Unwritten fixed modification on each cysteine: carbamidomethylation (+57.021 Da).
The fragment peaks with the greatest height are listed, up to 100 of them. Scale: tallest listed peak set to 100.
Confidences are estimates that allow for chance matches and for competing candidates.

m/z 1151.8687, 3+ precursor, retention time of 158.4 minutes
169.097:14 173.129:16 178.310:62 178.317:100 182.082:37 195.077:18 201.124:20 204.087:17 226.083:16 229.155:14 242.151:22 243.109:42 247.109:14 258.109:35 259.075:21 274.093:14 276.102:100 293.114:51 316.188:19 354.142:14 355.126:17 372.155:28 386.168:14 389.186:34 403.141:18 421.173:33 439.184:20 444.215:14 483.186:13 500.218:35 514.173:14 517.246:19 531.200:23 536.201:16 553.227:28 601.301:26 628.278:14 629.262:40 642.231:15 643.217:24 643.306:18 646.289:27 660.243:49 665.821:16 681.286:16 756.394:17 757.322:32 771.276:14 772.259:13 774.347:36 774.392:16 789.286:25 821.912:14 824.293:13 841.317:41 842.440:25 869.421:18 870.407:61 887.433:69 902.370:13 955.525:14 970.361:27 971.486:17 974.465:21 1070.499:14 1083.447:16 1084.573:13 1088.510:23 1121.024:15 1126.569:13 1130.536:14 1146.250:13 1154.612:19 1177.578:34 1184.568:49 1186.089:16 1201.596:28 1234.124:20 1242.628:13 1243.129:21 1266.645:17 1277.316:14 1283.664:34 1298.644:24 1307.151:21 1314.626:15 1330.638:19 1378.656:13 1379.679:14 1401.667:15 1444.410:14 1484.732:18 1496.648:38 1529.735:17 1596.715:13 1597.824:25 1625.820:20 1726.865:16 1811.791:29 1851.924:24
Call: QM(ox)IQEQISNLEAQITDVRQEIECQNQEY - 0.99
Chemical formula: C142H229N41O55S2
Precursor mass error: +0.5 ppm
Bond coverage: 21 of 27
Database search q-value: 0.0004
Neutral mass: 3452.584 Da
Residues whose order the peaks leave open: Q1-M2, T15-V17, R18-E20, Q26-E27
Marked peaks:
* 173.129 = int. IS-CO
* 182.082 = y1
* 201.124 = int. IS
* 242.151 = int. IQ
* 243.109 = int. QN
* 258.109 = int. QE
* 259.075 = b2-NH3
* 276.102 = b2
* 293.114 = y2-H2O
* 354.142 = int. NQE-H2O
* 372.155 = int. NQE
* 386.168 = int. QEQ
* 389.186 = b3
* 403.141 = int. CQN
* 421.173 = y3-H2O
* 439.184 = y3
* 500.218 = b4-NH3
* 517.246 = b4
* 531.200 = int. CQNQ
* 536.201 = y4-NH3
* 553.227 = y4
* 628.278 = b5-H2O
* 629.262 = b5-NH3
* 646.289 = b5
* 681.286 = y5
* 757.322 = b6-NH3
* 774.347 = b6
* 824.293 = y6-NH3
* 841.317 = y6
* 869.421 = b7-H2O
* 870.407 = b7-NH3
* 887.433 = b7
* 970.361 = y7
* 974.465 = b8
* 1070.499 = b9-H2O
* 1083.447 = y8
* 1088.510 = b9
* 1130.536 = precursor-CH4SO+++
* 1177.578 = b20-NH3++
* 1184.568 = b10-NH3
* 1186.089 = b20++
* 1201.596 = b10
* 1234.124 = b21-NH3++
* 1242.628 = b21++
* 1243.129 = b21++ isotope
* 1266.645 = b11-CH4SO
* 1298.644 = b22-NH3++
* 1307.151 = b22++
* 1330.638 = b11
* 1378.656 = b23-NH3++
* 1401.667 = b12
* 1496.648 = y11
* 1529.735 = b13
* 1811.791 = y14

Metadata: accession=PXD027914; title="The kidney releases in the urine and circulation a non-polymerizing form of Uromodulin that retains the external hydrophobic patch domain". Species sampled: Homo sapiens. The sample: method: Orbitrap Fusion Lumos, chymotrypsin digest, EThcD. Proteolysis: chymotrypsin. Precursor fragmentation: HCD.